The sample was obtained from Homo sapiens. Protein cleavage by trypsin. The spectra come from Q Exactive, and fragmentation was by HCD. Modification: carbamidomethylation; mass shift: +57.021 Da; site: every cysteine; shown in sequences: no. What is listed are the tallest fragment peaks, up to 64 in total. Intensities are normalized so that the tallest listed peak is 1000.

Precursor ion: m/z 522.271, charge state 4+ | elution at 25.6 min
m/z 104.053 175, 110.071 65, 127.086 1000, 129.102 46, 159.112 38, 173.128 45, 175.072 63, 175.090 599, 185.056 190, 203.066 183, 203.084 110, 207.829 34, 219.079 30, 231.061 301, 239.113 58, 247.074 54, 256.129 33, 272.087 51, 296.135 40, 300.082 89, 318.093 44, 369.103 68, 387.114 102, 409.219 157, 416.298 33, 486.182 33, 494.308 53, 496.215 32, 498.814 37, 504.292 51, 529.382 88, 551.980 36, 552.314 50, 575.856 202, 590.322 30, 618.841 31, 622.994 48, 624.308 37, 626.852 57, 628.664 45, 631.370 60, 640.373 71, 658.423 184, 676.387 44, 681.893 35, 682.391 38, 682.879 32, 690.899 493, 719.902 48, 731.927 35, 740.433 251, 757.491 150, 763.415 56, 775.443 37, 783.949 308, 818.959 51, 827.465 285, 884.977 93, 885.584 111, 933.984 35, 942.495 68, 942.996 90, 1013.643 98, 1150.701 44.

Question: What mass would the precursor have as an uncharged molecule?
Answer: The neutral mass is 2085.055 Da, from (m/z − 1.00728) × 4.

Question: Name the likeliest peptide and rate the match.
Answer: AMDDSSVTEHQKVELLRK
Assignment confidence: confident, 99%

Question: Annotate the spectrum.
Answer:
imm. M: 104.05
imm. H: 110.07
y1-H2O: 129.10
internal SS: 175.07
a2: 175.09
internal DS-H2O: 185.06
internal DS: 203.07
b2: 203.08
internal MD-CO: 219.08
internal DD: 231.06
internal MD: 247.07
internal DDS-H2O: 300.08
internal DDS: 318.09
y3: 416.30
internal TEHQ: 496.22
y8-NH3++: 498.81
y4: 529.38
y14+++: 551.98
y14+++ 13C: 552.31
y9++: 575.86
y15+++: 590.32
y16+++: 628.66
y10-H2O++: 631.37
y10++: 640.37
y5: 658.42
y11-H2O++: 681.89
y11-NH3++: 682.39
y11++: 690.90
y12-NH3++: 731.93
y12++: 740.43
y6: 757.49
y13-NH3++: 775.44
y13++: 783.95
y14-NH3++: 818.96
y14++: 827.47
y15++: 884.98
y7: 885.58
y16-NH3++: 933.98
y16++: 942.50
y16++ 13C: 943.00
y8: 1013.64
y9: 1150.70

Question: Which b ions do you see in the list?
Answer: b2.